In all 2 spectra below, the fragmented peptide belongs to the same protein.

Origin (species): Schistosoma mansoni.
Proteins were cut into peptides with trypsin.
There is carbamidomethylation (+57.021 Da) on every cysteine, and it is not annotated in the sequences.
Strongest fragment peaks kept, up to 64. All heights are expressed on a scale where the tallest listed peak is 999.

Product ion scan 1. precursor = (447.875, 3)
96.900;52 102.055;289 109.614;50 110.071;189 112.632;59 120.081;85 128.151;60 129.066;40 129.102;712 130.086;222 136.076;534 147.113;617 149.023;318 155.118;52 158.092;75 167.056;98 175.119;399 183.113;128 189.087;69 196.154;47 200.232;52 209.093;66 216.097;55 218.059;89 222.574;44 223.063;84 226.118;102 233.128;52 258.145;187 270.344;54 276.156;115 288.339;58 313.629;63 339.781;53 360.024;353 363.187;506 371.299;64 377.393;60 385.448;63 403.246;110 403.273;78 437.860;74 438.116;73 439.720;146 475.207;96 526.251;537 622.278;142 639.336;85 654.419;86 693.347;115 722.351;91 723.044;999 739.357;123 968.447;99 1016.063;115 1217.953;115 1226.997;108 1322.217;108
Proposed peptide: NKGCENLYSEK, high, 99%
Assignments: y1 (147.113), y2 (276.156), y3 (363.187), y4 (526.251), y5 (639.336), y1-H2O (129.102), y1-NH3 (130.086), y2-H2O (258.145), b2-NH3 (226.118), Imm-E (102.055), Imm-Y (136.076)

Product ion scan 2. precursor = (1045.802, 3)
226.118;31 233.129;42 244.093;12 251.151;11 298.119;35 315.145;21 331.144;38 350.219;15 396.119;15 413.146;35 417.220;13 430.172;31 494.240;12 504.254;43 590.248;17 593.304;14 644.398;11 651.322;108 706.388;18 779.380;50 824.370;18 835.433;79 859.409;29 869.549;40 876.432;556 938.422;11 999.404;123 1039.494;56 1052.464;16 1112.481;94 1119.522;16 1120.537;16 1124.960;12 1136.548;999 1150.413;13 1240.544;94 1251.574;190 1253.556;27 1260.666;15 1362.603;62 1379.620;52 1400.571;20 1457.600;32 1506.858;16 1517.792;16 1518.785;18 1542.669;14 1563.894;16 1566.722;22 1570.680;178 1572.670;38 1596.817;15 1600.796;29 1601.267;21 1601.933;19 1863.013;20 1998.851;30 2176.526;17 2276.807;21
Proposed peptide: STDSEQVHDIQCGLWQDPYPQFSNQR, high, 99%
Assignments: y3 (417.220), y4 (504.254), y5 (651.322), y6 (779.380), y7 (876.432), y8 (1039.494), y9 (1136.548), y10 (1251.574), y11 (1379.620), b9 (999.404), b10 (1112.481), b11 (1240.544), b12 (1400.571), b13 (1457.600), b14 (1570.680), y7-NH3 (859.409), y9-NH3 (1119.522), y11-NH3 (1362.603), internal-PQ (226.118), internal-QD (244.093), internal-WQ (315.145), internal-CGL (331.144), internal-WQD (430.172)

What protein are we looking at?
RNA helicase (G4V825).

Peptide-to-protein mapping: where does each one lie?
NKGCENLYSEK (1168-1178), STDSEQVHDIQCGLWQDPYPQFSNQR (1191-1216).

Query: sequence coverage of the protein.
3% of the protein: 37 of 1289 residues.